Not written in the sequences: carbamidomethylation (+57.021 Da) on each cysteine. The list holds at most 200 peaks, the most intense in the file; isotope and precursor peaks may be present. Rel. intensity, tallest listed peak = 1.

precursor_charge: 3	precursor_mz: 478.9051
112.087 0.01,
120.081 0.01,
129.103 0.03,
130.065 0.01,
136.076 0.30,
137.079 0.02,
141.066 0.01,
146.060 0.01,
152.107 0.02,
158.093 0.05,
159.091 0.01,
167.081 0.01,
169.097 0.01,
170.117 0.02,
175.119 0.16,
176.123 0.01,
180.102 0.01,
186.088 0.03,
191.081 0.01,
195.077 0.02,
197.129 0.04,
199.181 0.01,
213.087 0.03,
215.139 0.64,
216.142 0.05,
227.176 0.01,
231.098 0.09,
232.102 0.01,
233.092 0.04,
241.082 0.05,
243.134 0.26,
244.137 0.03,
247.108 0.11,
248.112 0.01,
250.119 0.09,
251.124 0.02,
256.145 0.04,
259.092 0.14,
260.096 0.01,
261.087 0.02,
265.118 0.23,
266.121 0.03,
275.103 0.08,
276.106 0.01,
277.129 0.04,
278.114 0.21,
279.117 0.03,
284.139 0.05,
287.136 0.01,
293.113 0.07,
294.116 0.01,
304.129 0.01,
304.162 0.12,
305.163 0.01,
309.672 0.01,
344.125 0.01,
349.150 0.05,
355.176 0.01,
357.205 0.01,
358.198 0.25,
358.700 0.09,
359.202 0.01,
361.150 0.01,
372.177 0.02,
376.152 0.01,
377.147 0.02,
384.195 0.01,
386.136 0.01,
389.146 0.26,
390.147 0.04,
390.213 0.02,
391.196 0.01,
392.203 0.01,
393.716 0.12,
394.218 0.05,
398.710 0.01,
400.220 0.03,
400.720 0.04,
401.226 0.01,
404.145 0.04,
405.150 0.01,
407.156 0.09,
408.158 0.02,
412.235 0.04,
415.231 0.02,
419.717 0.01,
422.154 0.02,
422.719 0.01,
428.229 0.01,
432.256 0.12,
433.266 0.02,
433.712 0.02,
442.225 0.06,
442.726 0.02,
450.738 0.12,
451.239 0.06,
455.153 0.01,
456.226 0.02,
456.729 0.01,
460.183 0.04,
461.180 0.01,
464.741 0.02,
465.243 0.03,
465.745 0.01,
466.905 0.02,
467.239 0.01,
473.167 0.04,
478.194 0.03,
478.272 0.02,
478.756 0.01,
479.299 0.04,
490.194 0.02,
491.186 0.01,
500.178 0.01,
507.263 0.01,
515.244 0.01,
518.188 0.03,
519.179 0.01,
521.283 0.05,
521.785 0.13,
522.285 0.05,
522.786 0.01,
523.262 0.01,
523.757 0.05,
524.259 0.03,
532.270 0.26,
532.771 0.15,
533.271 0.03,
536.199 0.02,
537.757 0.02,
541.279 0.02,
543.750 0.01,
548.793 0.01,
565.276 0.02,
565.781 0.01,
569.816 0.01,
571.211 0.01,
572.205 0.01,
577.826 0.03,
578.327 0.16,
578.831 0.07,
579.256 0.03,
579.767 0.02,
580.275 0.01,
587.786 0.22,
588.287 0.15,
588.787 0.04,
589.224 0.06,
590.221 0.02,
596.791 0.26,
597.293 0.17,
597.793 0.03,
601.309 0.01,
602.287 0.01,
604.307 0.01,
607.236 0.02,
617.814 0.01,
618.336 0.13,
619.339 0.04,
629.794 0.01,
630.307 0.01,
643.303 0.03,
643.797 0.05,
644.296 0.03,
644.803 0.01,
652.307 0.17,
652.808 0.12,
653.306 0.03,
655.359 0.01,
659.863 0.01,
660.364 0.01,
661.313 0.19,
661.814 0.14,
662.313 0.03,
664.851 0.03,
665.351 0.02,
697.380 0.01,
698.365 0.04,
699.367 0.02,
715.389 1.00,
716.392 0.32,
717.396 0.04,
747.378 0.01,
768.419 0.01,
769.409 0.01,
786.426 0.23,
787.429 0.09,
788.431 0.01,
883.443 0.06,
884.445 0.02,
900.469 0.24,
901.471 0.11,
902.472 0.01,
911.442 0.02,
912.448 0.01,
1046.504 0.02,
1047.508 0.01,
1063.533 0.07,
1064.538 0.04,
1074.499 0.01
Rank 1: LEEYNAPWKER
Estimated confidence: 99%
Modifications: none
Calculated monoisotopic mass: 1433.6939 Da
Intensity explained: 81%
Bonds covered: 10 of 10
Fragment ions:
112.087: imm(R-NH3)
136.076: imm(Y)
137.079: imm(Y) iso1
158.093: y1-NH3
159.091: imm(W)
169.097: internal AP
175.119: y1
176.123: y1 iso1
186.088: internal NA
215.139: a2
216.142: a2 iso1
231.098: internal EE-CO
232.102: internal EE-CO iso1
241.082: internal EE-H2O
243.134: b2
244.137: b2 iso1
250.119: internal YN-CO
251.124: internal YN-CO iso1
256.145: internal PW-CO
259.092: internal EE
260.096: internal EE iso1
265.118: internal EY-CO
266.121: internal EY-CO iso1
275.103: internal EY-H2O
276.106: internal EY-H2O iso1
278.114: internal YN
279.117: internal YN iso1
284.139: internal PW
287.136: y2-NH3
293.113: internal EY
294.116: internal EY iso1
304.162: y2
305.163: y2 iso1
309.672: y4++
349.150: internal YNA
355.176: internal APW
358.198: y5++
358.700: y5++ iso1
359.202: y5++ iso2
372.177: b3
389.146: internal EYN-H2O
390.147: internal EYN-H2O iso1
393.716: y6++
394.218: y6++ iso1
404.145: internal EEY-H2O
405.150: internal EEY-H2O iso1
407.156: internal EYN
408.158: internal EYN iso1
412.235: internal PWK
415.231: y3-NH3
422.154: internal EEY
432.256: y3
442.225: y7-NH3++
442.726: y7-NH3++ iso1
450.738: y7++
451.239: y7++ iso1
478.194: internal EYNA
523.262: y8-H2O++
523.757: y8-NH3++
524.259: y8-NH3++ iso1
532.270: y8++
532.771: y8++ iso1
533.271: y8++ iso2
536.199: internal EEYN
541.279: internal PWKE
587.786: y9-H2O++
588.287: y9-H2O++ iso1
588.787: y9-H2O++ iso2
596.791: y9++
597.293: y9++ iso1
597.793: y9++ iso2
601.309: y4-NH3
618.336: y4
619.339: y4 iso1
652.307: y10-H2O++
652.808: y10-H2O++ iso1
653.306: y10-H2O++ iso2
661.313: y10++
661.814: y10++ iso1
662.313: y10++ iso2
697.380: y5-H2O
698.365: y5-NH3
699.367: y5-NH3 iso1
715.389: y5
716.392: y5 iso1
717.396: y5 iso2
768.419: y6-H2O
786.426: y6
787.429: y6 iso1
788.431: y6 iso2
883.443: y7-NH3
884.445: y7-NH3 iso1
900.469: y7
901.471: y7 iso1
902.472: y7 iso2
1046.504: y8-NH3
1047.508: y8-NH3 iso1
1063.533: y8
1064.538: y8 iso1

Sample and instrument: Recorded for this sample: run type: standard. Fragmentation mode: HCD. The peptides are synthetic standards.